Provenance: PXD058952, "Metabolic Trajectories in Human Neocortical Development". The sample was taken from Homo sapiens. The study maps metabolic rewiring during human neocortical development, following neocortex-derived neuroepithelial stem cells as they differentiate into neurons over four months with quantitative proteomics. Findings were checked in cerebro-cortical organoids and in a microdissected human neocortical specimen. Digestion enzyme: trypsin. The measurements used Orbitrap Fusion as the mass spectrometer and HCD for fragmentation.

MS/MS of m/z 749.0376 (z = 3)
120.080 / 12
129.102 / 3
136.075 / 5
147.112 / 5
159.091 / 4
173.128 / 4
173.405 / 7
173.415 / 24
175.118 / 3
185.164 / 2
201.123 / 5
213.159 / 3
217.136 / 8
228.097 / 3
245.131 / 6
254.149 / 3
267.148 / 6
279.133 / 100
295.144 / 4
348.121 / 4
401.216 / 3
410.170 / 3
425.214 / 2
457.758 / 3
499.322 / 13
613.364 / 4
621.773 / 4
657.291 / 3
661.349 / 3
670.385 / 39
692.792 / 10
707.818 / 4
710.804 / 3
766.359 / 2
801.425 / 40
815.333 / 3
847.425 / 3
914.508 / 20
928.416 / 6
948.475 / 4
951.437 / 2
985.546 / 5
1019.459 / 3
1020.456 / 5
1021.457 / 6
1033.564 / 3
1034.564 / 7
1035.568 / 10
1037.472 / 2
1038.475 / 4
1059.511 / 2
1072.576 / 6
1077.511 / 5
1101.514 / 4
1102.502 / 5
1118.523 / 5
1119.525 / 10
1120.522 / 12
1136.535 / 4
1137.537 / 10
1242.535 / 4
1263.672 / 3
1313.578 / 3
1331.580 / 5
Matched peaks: 147.112: y1 | 499.322: y4 | 613.364: y5 | 670.385: y6 | 801.425: y7 | 401.216: y7++ | 914.508: y8 | 457.758: y8++ | 985.546: y9 | 1072.576: y10 | 295.144: b2 | 410.170: b3 | 815.333: b7 | 928.416: b8 | 1331.580: b13 | 129.102: y1-H2O | 1242.535: b12-H2O | 1313.578: b13-H2O | 267.148: a2 | 425.214: internal GNPK(+27.99) | 120.080: immonium F
Peptide candidates:
1. FFDSFGNLSSASAIMGNPK(+27.99)VK 90%
Precursor error: +1.1 ppm | Explained intensity: 37% | Order taken from the database: S4-N7, S9-A11, P18-V20